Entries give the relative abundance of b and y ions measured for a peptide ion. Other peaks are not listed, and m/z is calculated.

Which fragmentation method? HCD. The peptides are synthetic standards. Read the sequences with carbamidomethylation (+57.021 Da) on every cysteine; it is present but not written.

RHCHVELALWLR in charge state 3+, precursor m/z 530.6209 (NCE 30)
175.119 289 = y(1); 288.203 83 = y(2); 294.167 36 = b(2); 296.132 701 = b(4)^2; 345.666 365 = b(5)^2; 410.188 999 = b(6)^2
454.198 142 = b(3); 466.730 360 = b(7)^2; 474.282 323 = y(3); 502.248 346 = b(8)^2; 558.790 25 = b(9)^2; 568.832 39 = y(9)^2
587.366 328 = y(4); 591.257 761 = b(4); 648.848 23 = y(10)^2; 658.404 539 = y(5); 771.488 537 = y(6); 819.368 77 = b(6)
900.530 810 = y(7); 999.599 130 = y(8)

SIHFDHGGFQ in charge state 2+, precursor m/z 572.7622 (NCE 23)
147.076 214 = y(1); 201.123 42 = b(2); 273.127 9 = y(5)^2; 294.145 70 = y(2); 338.182 162 = b(3); 351.166 15 = y(3)
408.188 55 = y(4); 426.193 33 = b(8)^2; 472.704 999 = y(8)^2; 485.251 30 = b(4); 499.728 166 = b(9)^2; 529.246 32 = y(9)^2
545.247 36 = y(5); 600.278 23 = b(5); 660.274 53 = y(6); 737.337 69 = b(6); 794.358 27 = b(7); 807.342 232 = y(7)
851.379 68 = b(8); 944.401 155 = y(8); 998.448 217 = b(9)

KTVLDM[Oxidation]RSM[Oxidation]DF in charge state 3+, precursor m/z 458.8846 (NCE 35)
166.086 999 = y(1); 230.150 83 = b(2); 281.113 123 = y(2); 329.218 131 = b(3); 430.737 64 = b(7)^2; 474.253 114 = b(8)^2
547.770 62 = b(9)^2; 557.329 94 = b(5); 605.284 165 = b(10)^2; 671.282 18 = y(5)

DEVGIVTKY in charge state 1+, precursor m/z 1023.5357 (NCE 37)
182.081 18 = y(1); 245.077 920 = b(2); 310.176 235 = y(2); 344.145 369 = b(3); 401.167 999 = b(4); 411.224 113 = y(3)
510.292 33 = y(4); 514.251 108 = b(5); 623.376 6 = y(5); 680.398 13 = y(6); 908.509 10 = y(8)

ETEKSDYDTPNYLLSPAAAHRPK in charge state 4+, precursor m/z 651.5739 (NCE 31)
147.113 88 = y(1); 231.098 69 = b(2); 244.166 122 = y(2); 269.166 56 = y(4)^2; 304.685 60 = y(5)^2; 340.204 81 = y(6)^2
360.140 21 = b(3); 375.722 35 = y(7)^2; 400.267 84 = y(3); 424.248 707 = y(8)^2; 467.764 586 = y(9)^2; 512.288 999 = y(14)^3
524.307 718 = y(10)^2; 535.220 72 = b(9)^2; 537.326 195 = y(4); 545.970 74 = y(15)^3; 580.849 492 = y(11)^2; 584.313 42 = y(16)^3
608.363 149 = y(5); 662.380 499 = y(12)^2; 679.400 142 = y(6); 690.294 86 = b(6); 719.402 441 = y(13)^2; 722.299 34 = b(12)^2
750.437 131 = y(7); 767.928 640 = y(14)^2; 818.452 33 = y(15)^2; 847.490 440 = y(8); 934.522 295 = y(9); 968.384 172 = b(8)
1047.606 148 = y(10); 1069.432 183 = b(9); 1280.528 30 = b(11)

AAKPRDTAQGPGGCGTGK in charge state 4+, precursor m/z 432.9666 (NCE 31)
143.081 64 = b(2); 147.113 97 = y(1); 204.134 192 = y(2); 261.621 69 = y(5)^2; 290.131 79 = y(6)^2; 305.182 95 = y(3)
362.203 400 = y(4); 367.169 458 = y(8)^2; 406.225 298 = b(8)^2; 470.254 170 = b(9)^2; 498.765 786 = b(10)^2; 522.234 196 = y(5)
579.255 208 = y(6); 604.313 77 = b(13)^2; 636.277 999 = y(7); 733.330 95 = y(8); 996.522 67 = b(10)

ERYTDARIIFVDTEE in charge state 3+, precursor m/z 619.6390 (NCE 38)
148.060 712 = y(1); 277.103 34 = y(2); 286.151 78 = b(2); 446.717 151 = b(7)^2; 503.259 61 = b(8)^2; 559.801 189 = b(9)^2
633.336 424 = b(10)^2; 665.289 488 = b(5); 682.870 147 = b(11)^2; 740.383 999 = b(12)^2; 790.907 142 = b(13)^2; 855.428 112 = b(14)^2

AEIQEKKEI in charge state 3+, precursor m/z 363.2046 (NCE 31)
132.102 904 = y(1); 201.087 818 = b(2); 387.721 524 = y(6)^2; 389.239 861 = y(3); 444.263 580 = y(7)^2; 517.334 999 = y(4)
646.377 546 = y(5); 774.436 761 = y(6)

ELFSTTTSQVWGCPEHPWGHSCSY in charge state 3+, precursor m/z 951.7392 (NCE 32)
243.134 884 = b(2); 390.202 108 = b(3); 653.235 137 = y(5); 710.256 154 = y(6); 787.301 163 = y(13)^2; 880.341 252 = y(14)^2
929.875 124 = y(15)^2; 993.388 999 = y(8); 1130.447 186 = y(9); 1356.543 554 = y(11); 1573.595 429 = y(13); 1759.674 409 = y(14)

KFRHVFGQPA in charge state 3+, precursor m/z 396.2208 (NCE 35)
187.108 999 = y(2); 276.171 8 = b(2); 285.169 87 = b(4)^2; 334.703 156 = b(5)^2; 408.237 210 = b(6)^2; 432.272 42 = b(3)
436.748 443 = b(7)^2; 500.777 464 = b(8)^2; 529.780 6 = y(9)^2; 569.331 74 = b(4); 668.399 101 = b(5); 815.468 17 = b(6)
872.489 110 = b(7)

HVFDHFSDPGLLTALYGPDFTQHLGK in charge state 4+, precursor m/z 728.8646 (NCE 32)
147.113 178 = y(1); 204.134 228 = y(2); 237.135 214 = b(2); 317.218 113 = y(3); 318.648 135 = b(5)^2; 392.182 49 = b(6)^2
435.698 59 = b(7)^2; 454.277 166 = y(4); 473.243 41 = y(8)^2; 489.574 72 = b(13)^3; 493.212 261 = b(8)^2; 499.230 91 = b(4)
521.769 343 = y(9)^2; 550.280 331 = y(10)^2; 570.249 573 = b(10)^2; 626.791 999 = b(11)^2; 631.812 204 = y(11)^2; 636.289 134 = b(5)
643.347 47 = y(18)^3; 683.333 375 = b(12)^2; 688.354 41 = y(12)^2; 723.872 37 = y(13)^2; 733.857 306 = b(13)^2; 769.375 209 = b(14)^2
783.357 72 = b(6); 805.409 51 = y(22)^3; 825.917 76 = b(15)^2; 830.452 169 = y(7); 887.480 130 = y(16)^2; 935.960 35 = b(17)^2
945.479 135 = y(8); 964.517 77 = y(18)^2; 985.416 250 = b(8); 1042.532 344 = y(9); 1099.553 512 = y(10); 1115.534 42 = b(20)^2
1139.490 46 = b(10); 1252.575 88 = b(11); 1262.616 257 = y(11); 1365.659 33 = b(12); 1375.700 80 = y(12)

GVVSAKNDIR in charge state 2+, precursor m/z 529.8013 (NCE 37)
157.097 172 = b(2); 175.119 143 = y(1); 256.166 73 = b(3); 288.203 999 = y(2); 323.188 47 = y(5)^2; 343.198 27 = b(4)
358.706 47 = y(6)^2; 402.222 165 = y(7)^2; 403.230 29 = y(3); 414.235 9 = b(5); 442.745 13 = b(9)^2; 451.756 85 = y(8)^2
501.291 9 = y(9)^2; 517.273 135 = y(4); 645.368 162 = y(5); 656.373 9 = b(7); 716.405 181 = y(6); 771.400 55 = b(8)
803.437 516 = y(7); 884.484 11 = b(9); 902.505 197 = y(8)

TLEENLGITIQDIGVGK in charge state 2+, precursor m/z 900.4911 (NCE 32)
147.113 58 = y(1); 204.134 404 = y(2); 215.139 545 = b(2); 303.203 100 = y(3); 344.182 219 = b(3); 360.224 652 = y(4)
473.224 110 = b(4); 473.308 356 = y(5); 587.267 102 = b(5); 588.335 293 = y(6); 700.351 196 = b(6); 716.394 280 = y(7)
757.373 68 = b(7); 829.478 232 = y(8); 870.457 33 = b(8); 930.525 744 = y(9); 1043.609 199 = y(10); 1100.631 999 = y(11)
1213.715 201 = y(12); 1327.758 159 = y(13); 1456.801 81 = y(14); 1585.843 52 = y(15)